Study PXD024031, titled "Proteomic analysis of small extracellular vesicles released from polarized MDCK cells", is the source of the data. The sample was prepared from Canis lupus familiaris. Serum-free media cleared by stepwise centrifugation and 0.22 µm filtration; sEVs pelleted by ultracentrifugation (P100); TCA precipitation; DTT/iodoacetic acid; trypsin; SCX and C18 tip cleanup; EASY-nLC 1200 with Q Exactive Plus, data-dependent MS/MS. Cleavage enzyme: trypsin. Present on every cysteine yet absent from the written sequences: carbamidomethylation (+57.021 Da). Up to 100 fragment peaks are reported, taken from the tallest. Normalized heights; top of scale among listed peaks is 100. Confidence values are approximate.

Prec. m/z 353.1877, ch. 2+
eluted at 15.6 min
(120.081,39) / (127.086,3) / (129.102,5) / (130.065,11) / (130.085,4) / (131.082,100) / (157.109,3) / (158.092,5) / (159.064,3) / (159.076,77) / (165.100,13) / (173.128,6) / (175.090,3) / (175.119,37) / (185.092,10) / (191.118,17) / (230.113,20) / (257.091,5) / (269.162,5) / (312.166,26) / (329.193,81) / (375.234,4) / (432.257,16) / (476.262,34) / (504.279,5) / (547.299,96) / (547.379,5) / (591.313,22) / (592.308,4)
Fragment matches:
120.081,immonium F
131.082,a(2)
157.109,y(1)-H2O
158.092,y(1)-NH3
159.076,b(2)
175.119,y(1)
230.113,b(3)
312.166,y(3)-NH3
329.193,y(3)
476.262,y(4)
547.299,y(5)
Putative IDs: {"SAAFPGR": "85%"}
Molecular formula: C31H48N10O9
Error: +0.4 ppm
Explained intensity: 79%
Species: Canis lupus
Observed mass: 704.361 Da